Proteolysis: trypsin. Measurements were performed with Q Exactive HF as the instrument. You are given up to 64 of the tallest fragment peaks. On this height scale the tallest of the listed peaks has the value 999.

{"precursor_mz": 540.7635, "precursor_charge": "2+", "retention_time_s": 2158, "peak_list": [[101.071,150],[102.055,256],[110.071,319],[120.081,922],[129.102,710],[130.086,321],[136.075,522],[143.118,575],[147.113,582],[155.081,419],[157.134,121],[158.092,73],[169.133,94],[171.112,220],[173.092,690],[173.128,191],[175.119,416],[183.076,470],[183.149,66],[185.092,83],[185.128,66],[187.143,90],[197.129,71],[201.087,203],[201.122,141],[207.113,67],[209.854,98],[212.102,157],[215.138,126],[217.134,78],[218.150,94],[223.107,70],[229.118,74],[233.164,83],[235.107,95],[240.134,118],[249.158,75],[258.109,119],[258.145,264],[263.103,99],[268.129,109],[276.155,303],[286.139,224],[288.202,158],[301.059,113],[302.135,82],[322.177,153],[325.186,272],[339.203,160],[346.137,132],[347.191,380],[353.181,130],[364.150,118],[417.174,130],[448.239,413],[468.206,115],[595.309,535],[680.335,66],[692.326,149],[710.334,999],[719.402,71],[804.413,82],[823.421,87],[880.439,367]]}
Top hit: EAGLDFTAEK, secure, 99%
Formula: C47H73N11O18; Precursor mass error: -1.0 ppm; Backbone bonds with an ion: 8 of 9; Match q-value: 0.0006; Precursor neutral mass: 1079.512 Da; Order not shown by the fragments: E1-A2
Identified fragments: y1+ +K at 147.113, y2+ +E at 276.155, y3+ +A at 347.191, y4+ +T at 448.239, y5+ +F at 595.309, y6+ +D at 710.334, y7+ +L at 823.421, y8+ +G at 880.439, b2+ +EA at 201.087, b3+ +G at 258.109, y1-H2O+ at 129.102, y1-NH3+ at 130.086, y2-H2O+ at 258.145, y6-H2O+ at 692.326, b2-H2O+ at 183.076, b4-H2O+ at 353.181, b5-H2O+ at 468.206, a1+ at 102.055, a2+ at 173.092, int GL-CO at 143.118, int GL at 171.112, int LD-CO at 201.122, int LD at 229.118, int DF-CO at 235.107, int DF at 263.103, int GLD at 286.139, int TAE at 302.135, int DFT-H2O at 346.137, int DFT at 364.150, imm. F at 120.081